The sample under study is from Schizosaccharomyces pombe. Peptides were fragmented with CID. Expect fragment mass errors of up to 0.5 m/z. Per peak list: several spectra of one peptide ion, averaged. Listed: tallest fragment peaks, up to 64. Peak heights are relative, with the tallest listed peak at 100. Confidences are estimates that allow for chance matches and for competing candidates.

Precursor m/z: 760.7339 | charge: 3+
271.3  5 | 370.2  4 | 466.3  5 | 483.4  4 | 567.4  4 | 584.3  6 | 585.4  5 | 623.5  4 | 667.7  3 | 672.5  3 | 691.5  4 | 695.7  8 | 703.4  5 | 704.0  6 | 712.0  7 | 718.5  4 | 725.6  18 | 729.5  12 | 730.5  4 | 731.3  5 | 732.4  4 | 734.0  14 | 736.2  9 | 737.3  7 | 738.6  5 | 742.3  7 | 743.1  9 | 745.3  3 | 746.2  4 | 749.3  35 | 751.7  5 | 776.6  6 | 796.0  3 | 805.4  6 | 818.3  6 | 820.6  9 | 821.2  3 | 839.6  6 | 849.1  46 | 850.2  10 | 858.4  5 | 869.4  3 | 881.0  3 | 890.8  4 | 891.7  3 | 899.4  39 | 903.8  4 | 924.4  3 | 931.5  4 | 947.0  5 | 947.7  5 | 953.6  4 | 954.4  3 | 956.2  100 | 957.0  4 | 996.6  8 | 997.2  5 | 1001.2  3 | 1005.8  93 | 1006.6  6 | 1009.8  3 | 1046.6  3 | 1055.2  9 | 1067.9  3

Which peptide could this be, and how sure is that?
GNVVLTGIHPEFSAEGSPILDK, probability 0.99

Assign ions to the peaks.
370.2: b4, 466.3: b5-NH3, 483.4: b5, 584.3: b6, 672.5: y6, 729.5: y7, 730.5: y7 M+1, 820.6: y15++, 849.1: y16++, 858.4: y8, 899.4: y17++, 953.6: b19++, 956.2: y18++, 1005.8: y19++, 1055.2: y20++

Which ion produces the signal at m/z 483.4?
m/z 483.4 represents b5, namely the first 5 residues (GNVVL), charge 1+.

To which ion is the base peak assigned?
Ion: y18++. m/z: 956.2. Corresponds to the last 18 residues (LTGIHPEFSAEGSPILDK), charge 2+.

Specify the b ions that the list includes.
b4, b5, b6 and b19.

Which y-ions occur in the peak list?
y6, y7, y8, y15, y16, y17, y18, y19 and y20.